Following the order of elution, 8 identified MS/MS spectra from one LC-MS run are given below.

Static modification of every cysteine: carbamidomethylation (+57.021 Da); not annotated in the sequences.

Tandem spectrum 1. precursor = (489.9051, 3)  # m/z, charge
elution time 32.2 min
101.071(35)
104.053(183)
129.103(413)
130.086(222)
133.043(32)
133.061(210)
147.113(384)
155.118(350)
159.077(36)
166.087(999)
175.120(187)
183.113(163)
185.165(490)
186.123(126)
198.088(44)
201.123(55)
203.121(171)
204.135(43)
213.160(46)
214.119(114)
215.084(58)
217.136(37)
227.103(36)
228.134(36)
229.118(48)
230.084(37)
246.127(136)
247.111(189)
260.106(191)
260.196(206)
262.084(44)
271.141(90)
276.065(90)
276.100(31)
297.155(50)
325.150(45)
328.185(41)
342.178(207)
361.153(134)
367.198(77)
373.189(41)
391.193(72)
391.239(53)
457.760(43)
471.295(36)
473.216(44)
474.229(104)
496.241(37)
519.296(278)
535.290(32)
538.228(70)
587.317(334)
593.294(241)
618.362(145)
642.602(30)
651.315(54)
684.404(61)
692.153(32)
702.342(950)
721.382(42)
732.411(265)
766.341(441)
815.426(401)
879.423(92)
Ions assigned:
y1-18: 129.103
y1: 147.113
y5: 593.294
y1-17: 130.086
y2-18: 186.123
b2: 276.065
y3: 367.198
y2: 204.135
y6: 721.382
y4: 496.241
immonium C(cam): 133.043
What it could be: {"DCVCIVKPEYGK": "90%"}
Modified residues: only the fixed ones
Chemical formula: C63H102N16O20S2
Share of listed intensity explained: 17%
Bonds covered: 7 of 11
Protein match: Trypsin domain-containing protein (TPE_2799, S6A5D3)
Precursor neutral mass: 1466.693 Da
Likely interfering peptide: VM[+15.9949]NVGAMIK, charge 2, m/z 489.76; its peaks: b2 247.111, y2 260.196, b3 361.153, y3 391.239, y5 519.296, y6 618.362, y7 732.411

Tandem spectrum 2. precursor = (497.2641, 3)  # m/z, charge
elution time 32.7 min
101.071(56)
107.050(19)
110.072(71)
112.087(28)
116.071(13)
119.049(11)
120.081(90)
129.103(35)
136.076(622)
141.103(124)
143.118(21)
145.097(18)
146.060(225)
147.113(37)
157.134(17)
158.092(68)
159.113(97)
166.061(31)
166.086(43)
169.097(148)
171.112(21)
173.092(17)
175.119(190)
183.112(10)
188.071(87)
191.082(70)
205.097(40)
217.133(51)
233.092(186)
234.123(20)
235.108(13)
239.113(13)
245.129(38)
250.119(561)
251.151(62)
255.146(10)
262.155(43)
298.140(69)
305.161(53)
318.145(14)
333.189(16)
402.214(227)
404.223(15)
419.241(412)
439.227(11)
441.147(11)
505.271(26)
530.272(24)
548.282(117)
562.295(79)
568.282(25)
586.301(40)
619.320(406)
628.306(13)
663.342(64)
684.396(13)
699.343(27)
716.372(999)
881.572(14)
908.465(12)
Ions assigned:
y1: 175.119
immonium F: 120.081
y6: 562.295
immonium H: 110.072
y1-17: 158.092
y7: 663.342
b2: 251.151
immonium Q: 101.071
b5: 586.301
immonium R-17: 112.087
y5: 505.271
b5-18: 568.282
y3: 333.189
y4: 404.223
b4: 439.227
What it could be: {"IHTSFIQTGTATGR": "90%"}
Modified residues: none
Chemical formula: C64H104N20O21
Share of listed intensity explained: 14%
Bonds covered: 9 of 13
Precursor neutral mass: 1488.770 Da
Likely interfering peptide: NYPAEPFR, charge 2, m/z 497.24; its peaks: y3 419.241, y4 548.282, y5 619.320, y6 716.372

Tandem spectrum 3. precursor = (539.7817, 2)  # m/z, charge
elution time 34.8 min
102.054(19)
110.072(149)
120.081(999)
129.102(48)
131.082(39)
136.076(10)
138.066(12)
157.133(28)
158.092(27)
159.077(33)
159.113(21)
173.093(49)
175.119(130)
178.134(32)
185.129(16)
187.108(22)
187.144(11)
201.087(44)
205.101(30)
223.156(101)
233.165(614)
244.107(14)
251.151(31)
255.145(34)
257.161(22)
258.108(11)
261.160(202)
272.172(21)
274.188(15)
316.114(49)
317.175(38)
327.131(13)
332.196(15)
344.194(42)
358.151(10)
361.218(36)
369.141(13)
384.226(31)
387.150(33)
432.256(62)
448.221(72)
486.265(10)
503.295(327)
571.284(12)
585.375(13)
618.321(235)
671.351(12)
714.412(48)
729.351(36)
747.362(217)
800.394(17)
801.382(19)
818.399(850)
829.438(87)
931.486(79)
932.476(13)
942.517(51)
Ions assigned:
immonium F: 120.081
y8: 818.399
a2: 233.165
y5: 503.295
y6: 618.321
y7: 747.362
b2: 261.160
y1: 175.119
y9: 931.486
y4: 432.256
int. AE-28: 173.093
int. AED: 316.114
int. AE: 201.087
y3-17: 344.194
int. AS-28: 131.082
y3: 361.218
y7-18: 729.351
int. AS: 159.077
int. AEDA: 387.150
int. LA-28: 157.133
y1-17: 158.092
int. SV: 187.108
y2-17: 257.161
int. SV-28: 159.113
y8-17: 801.382
immonium E: 102.054
y8-18: 800.394
int. LA: 185.129
b3: 332.196
y2: 274.188
int. DAA: 258.108
y5-17: 486.265
What it could be: {"FLAEDAASVR": "99%"}
Modified residues: none
Chemical formula: C47H75N13O16
Share of listed intensity explained: 83%
Bonds covered: 9 of 9
Protein match: Tyrosine--tRNA ligase (tyrS, S6A1P5)
Precursor neutral mass: 1077.549 Da

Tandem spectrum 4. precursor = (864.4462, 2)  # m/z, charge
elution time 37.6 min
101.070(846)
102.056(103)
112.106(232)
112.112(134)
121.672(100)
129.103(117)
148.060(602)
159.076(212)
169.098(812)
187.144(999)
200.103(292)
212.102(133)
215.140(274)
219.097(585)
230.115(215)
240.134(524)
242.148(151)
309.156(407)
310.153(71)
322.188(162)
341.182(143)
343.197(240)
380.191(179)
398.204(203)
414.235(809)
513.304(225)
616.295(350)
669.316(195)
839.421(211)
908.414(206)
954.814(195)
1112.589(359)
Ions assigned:
a2: 187.144
immonium Q: 101.070
int. AP: 169.098
b4: 414.235
y1: 148.060
y2: 219.097
int. APA: 240.134
b11: 1112.589
y7: 616.295
int. QA: 200.103
b2: 215.140
b3: 343.197
b5: 513.304
int. AAS: 230.115
int. AS: 159.076
int. PAASA: 398.204
y8-18: 669.316
int. LQ: 242.148
int. AAS-18: 212.102
immonium E: 102.056
What it could be: {"TLQAVVDKGEAPAASAAE": "90%"}
Modified residues: none
Chemical formula: C73H122N20O28
Share of listed intensity explained: 79%
Bonds covered: 7 of 17
Protein match: Large ribosomal subunit protein uL10 (rplJ, S5ZK46)
Precursor neutral mass: 1726.878 Da

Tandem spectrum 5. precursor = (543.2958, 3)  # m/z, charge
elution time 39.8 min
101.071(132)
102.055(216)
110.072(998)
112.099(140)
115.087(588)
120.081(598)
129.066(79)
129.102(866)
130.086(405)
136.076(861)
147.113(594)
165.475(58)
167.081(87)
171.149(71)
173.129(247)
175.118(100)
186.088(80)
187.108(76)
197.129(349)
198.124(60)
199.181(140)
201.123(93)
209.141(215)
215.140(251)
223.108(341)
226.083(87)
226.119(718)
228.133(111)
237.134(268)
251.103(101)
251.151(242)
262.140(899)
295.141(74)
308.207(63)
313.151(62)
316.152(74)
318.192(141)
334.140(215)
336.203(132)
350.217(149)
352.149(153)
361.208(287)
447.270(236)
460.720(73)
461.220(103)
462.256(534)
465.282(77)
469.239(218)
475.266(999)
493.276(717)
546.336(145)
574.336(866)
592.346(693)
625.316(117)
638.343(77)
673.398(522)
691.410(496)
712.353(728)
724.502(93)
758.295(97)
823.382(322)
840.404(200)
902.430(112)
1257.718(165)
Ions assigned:
b4-18: 475.266
immonium H: 110.072
y2: 262.140
y1-18: 129.102
b5-18: 574.336
immonium Y: 136.076
y6: 712.353
int. PQ: 226.119
b4: 493.276
b5: 592.346
y1: 147.113
y4: 462.256
b6-18: 673.398
b6: 691.410
y1-17: 130.086
int. VP: 197.129
int. SY-28: 223.108
y7-17: 823.382
y3: 361.208
int. HV: 237.134
a2: 215.140
int. TV-28: 173.129
int. IH: 251.151
y8^2: 469.239
a1: 102.055
int. HV-28: 209.141
int. SYT-18: 334.140
y7: 840.404
int. SYT: 352.149
int. IHV: 350.217
immonium Q: 101.071
int. HVV: 336.203
y5: 625.316
int. SY: 251.103
int. TV: 201.123
a4: 465.282
int. PQS-18: 295.141
int. TVD: 316.152
y8-17^2: 460.720
int. PQS: 313.151
int. PQ-28: 198.124
What it could be: {"EIIHVVPQSYTVDK": "99%"}
Modified residues: none
Chemical formula: C74H118N18O23
Share of listed intensity explained: 82%
Bonds covered: 10 of 13
Protein match: Cell division protein FtsA (sA, S6A1D9)
Precursor neutral mass: 1626.866 Da

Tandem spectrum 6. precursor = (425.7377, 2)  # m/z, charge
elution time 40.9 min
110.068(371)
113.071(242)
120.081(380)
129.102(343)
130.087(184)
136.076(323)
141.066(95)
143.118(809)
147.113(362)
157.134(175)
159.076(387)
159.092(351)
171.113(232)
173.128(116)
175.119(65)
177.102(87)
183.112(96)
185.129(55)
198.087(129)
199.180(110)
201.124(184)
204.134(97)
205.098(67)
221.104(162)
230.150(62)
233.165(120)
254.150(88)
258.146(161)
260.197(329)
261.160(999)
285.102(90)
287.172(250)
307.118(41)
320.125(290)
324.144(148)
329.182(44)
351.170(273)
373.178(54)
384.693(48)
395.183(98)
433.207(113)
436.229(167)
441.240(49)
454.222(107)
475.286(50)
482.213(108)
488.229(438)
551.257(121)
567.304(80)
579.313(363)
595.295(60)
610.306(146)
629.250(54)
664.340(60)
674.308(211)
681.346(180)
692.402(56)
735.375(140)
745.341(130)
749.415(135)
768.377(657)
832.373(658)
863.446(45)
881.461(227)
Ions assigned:
b2: 159.076
immonium F: 120.081
y5: 579.313
y1: 147.113
y1-18: 129.102
y2: 260.197
y1-17: 130.087
y7: 749.415
b2-18: 141.066
b3-18: 254.150
y6: 692.402
b4: 329.182
What it could be: {"TGIGFDIK": "99%"}
Modified residues: none
Chemical formula: C39H63N9O12
Share of listed intensity explained: 21%
Bonds covered: 6 of 7
Protein match: Uncharacterized protein (TPE_2137, S6A4P2)
Precursor neutral mass: 849.461 Da
Likely interfering peptide: ASGILSAWHM[+15.9949]GK, charge 3, m/z 425.22; its peaks: y2 204.134, y3 351.170, y4 488.229, y5 674.308, y6 745.341, y7 832.373

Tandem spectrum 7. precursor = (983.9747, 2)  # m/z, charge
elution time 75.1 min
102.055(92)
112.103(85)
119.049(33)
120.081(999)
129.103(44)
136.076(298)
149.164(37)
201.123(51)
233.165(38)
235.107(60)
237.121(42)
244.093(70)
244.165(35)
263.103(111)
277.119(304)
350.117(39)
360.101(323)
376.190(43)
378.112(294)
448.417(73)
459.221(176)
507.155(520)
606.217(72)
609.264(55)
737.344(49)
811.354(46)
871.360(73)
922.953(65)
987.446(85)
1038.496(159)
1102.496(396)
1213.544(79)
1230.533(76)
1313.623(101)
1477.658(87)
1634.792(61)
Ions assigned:
immonium F: 120.081
y10: 1102.496
b4-18: 459.221
y10-64: 1038.496
b2: 263.103
y12-64: 1313.623
y9-18: 987.446
y11-17: 1213.544
y11: 1230.533
a2: 235.107
y13-17^2: 737.344
b3: 376.190
What it could be: {"DFITLFQPGFGTSM[+15.9949]SFR": "90%"}
Modified residues: oxidation on M14
Chemical formula: C91H131N21O26S
Share of listed intensity explained: 45%
Bonds covered: 4 of 16
Protein match: Uncharacterized protein (TPE_1098, S6A8C6)
Precursor neutral mass: 1965.935 Da

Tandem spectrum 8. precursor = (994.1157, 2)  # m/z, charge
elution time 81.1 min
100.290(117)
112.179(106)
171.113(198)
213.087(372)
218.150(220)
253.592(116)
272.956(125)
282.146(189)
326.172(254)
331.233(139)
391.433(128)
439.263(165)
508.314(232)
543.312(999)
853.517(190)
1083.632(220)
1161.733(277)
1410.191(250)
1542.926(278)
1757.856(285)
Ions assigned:
y5: 543.312
int. PDI: 326.172
int. PPSLL: 508.314
y2: 218.150
y11: 1083.632
b2: 171.113
int. PPS: 282.146
y3: 331.233
What it could be: {"VAIPPSLLISAIGIVPDIAK": "90%"}
Modified residues: none
Chemical formula: C94H163N21O25
Share of listed intensity explained: 50%
Bonds covered: 5 of 19
Protein match: Phosphoribosylformylglycinamidine synthase subunit PurL (purL, S5ZXG4)
Precursor neutral mass: 1986.217 Da

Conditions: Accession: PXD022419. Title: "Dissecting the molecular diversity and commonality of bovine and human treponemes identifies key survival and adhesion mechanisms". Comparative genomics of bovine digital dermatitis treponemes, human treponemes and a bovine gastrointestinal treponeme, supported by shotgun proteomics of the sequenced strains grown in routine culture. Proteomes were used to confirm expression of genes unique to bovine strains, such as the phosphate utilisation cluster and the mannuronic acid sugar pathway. For digestion, trypsin was used. Analysis was carried out on Q Exactive.